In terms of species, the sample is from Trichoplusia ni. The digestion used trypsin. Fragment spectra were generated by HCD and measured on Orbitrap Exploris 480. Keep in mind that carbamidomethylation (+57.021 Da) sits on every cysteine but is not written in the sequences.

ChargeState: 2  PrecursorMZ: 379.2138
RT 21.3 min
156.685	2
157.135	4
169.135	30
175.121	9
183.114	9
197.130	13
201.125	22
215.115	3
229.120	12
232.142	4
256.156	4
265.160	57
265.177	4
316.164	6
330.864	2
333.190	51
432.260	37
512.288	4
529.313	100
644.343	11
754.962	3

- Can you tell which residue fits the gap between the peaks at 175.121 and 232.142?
  Observed difference: 57.021. Matching residue: glycine (G). Residue mass: 57.021.

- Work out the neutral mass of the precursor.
  In daltons, 756.413, from (m/z − 1.00728) × 2.

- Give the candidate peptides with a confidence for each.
  1. IDPVTGR, 99%

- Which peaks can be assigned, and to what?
  529.313 → y5
265.160 → y5^2+
333.190 → y3
432.260 → y4
169.135 → int PV-CO
201.125 → a2
197.130 → int PV
229.120 → b2
644.343 → y6
175.121 → y1
316.164 → y3-NH3
512.288 → y5-NH3
232.142 → y2
256.156 → y5-H2O^2+
215.115 → y2-NH3

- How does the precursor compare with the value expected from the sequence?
  Calculation gives m/z 379.2138, hence an error of +0.1 ppm.